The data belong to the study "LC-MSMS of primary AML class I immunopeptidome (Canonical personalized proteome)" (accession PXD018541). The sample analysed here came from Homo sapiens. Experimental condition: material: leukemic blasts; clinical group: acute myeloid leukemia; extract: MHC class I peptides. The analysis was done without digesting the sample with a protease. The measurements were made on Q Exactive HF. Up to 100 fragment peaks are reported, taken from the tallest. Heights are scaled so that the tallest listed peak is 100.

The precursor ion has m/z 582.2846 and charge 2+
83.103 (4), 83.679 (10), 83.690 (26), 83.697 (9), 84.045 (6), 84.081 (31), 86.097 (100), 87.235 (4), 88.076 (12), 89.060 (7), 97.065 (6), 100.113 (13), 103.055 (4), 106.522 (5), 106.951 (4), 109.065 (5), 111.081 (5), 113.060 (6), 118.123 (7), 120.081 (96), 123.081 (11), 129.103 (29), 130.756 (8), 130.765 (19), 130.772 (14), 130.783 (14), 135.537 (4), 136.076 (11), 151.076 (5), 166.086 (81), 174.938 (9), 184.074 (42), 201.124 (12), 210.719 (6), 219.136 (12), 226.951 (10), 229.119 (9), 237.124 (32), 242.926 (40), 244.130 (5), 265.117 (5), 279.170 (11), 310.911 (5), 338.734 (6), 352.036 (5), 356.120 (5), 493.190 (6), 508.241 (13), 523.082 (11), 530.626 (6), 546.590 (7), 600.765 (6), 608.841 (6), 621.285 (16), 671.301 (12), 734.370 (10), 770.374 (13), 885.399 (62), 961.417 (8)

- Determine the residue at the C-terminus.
  Phenylalanine, symbol F.

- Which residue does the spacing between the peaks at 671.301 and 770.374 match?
  Difference 99.073, in line with valine (V) (residue mass 99.068).

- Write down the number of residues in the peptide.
  9 amino acid residues.

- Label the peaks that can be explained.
  166.086: y1+, 279.170: y2+, 265.117: b2+, 508.241: b4+, 671.301: b5+, 770.374: b6+, 885.399: b7+, 237.124: a2+, 201.124: internal-DL-CO, 229.119: internal-DL, 244.130: internal-KD, 493.190: internal-DYVD, 84.081: K-NH3 immonium, 86.097: L/I immonium, 120.081: F immonium, 136.076: Y immonium

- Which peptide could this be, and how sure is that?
  TYKDYVDLF, very high, 99%

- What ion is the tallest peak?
  That's L/I immonium at m/z 86.097, in other words the immonium ion of leucine or isoleucine.